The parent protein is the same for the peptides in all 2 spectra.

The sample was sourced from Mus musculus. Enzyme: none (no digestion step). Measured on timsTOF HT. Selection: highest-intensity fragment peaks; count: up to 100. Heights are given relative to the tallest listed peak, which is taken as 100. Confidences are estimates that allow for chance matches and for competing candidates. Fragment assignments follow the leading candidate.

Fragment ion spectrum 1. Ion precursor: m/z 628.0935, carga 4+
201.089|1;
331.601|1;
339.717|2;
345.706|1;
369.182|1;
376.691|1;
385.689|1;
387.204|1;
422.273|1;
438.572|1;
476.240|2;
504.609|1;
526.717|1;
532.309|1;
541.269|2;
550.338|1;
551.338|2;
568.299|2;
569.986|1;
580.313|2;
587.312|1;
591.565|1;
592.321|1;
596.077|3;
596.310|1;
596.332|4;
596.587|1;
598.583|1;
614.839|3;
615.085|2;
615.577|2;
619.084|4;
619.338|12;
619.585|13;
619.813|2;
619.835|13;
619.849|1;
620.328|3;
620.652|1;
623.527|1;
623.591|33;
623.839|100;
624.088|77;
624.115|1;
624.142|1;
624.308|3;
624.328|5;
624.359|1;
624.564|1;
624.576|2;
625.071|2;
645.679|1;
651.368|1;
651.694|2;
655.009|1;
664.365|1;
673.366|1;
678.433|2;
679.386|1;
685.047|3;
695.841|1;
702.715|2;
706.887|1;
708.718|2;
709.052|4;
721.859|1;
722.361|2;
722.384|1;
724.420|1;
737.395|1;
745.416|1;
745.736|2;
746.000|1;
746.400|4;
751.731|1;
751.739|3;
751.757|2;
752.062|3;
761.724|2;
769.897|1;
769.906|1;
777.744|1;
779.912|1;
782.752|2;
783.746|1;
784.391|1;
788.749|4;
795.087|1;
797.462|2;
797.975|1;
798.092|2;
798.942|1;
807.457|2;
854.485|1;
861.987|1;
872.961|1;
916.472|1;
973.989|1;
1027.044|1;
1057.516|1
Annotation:
| m/z | ion |
|---|---|
| 422.273 | y(3) |
| 550.338 | y(4) |
| 678.433 | y(5) |
| 339.717 | y(5)^2 |
| 807.457 | y(6) |
| 797.462 | y(12)^2 |
| 651.368 | y(15)^3 |
| 1027.044 | y(16)^2 |
| 685.047 | y(16)^3 |
| 708.718 | y(17)^3 |
| 751.731 | y(18)^3 |
| 596.077 | y(19)^4 |
| 438.572 | b(11)^3 |
| 721.859 | b(12)^2 |
| 568.299 | b(14)^3 |
| 916.472 | b(15)^2 |
| 724.420 | y(11)-H2O^2 |
| 369.182 | b(3)-NH3 |
| 541.269 | b(5)-NH3 |
| 385.689 | b(7)-H2O^2 |
| 769.897 | b(13)-NH3^2 |
| 623.591 | precursor-H2O^4 |
| 623.839 | precursor-NH3^4 |
| 201.089 | EA internal |
| 596.332 | y(19)^4 13C |
| 596.587 | y(19)^4 13C2 |
| 624.088 | precursor-NH3^4 13C |
| 709.052 | y(17)^3 13C |
| 722.361 | b(12)^2 13C |
| 752.062 | y(18)^3 13C |
ID: QKEATTEQQLRELFEKQKFK (99%)

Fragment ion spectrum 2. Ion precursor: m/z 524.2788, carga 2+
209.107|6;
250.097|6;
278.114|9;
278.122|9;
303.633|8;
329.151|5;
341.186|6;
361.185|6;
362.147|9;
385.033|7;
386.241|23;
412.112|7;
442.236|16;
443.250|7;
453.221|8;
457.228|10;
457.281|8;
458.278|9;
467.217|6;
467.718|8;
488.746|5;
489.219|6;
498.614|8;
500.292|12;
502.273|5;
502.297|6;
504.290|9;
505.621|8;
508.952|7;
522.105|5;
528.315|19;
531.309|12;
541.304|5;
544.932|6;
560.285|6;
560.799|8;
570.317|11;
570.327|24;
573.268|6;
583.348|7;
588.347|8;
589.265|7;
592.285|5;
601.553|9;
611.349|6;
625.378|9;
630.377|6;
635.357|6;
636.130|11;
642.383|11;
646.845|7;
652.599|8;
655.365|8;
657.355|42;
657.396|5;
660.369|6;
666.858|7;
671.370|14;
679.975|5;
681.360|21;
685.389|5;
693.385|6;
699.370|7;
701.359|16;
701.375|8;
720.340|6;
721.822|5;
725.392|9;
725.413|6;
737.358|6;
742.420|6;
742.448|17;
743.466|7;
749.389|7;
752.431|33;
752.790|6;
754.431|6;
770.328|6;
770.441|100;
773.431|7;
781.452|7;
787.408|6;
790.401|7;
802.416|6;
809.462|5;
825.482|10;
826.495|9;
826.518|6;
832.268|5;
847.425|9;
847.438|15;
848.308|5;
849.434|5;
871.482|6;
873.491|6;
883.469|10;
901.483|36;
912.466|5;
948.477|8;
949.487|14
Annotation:
| m/z | ion |
|---|---|
| 278.114 | y(2) |
| 847.438 | y(8) |
| 948.477 | y(9) |
| 386.241 | b(4) |
| 457.281 | b(5) |
| 528.315 | b(6) |
| 657.355 | b(7) |
| 770.441 | b(8) |
| 901.483 | b(9) |
| 573.268 | y(5)-H2O |
| 752.431 | b(8)-H2O |
| 883.469 | b(9)-H2O |
| 442.236 | b(9)-H2O^2 |
| 742.448 | a(8) |
| 873.491 | a(9) |
ID: VTKGAAELMQ (99%)

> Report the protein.
Betaine--homocysteine S-methyltransferase 1 (Bhmt, O35490).

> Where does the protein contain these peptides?
VTKGAAELMQ (375-384), QKEATTEQQLRELFEKQKFK (385-404).

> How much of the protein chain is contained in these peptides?
Of 407 residues, they cover 30 (7%).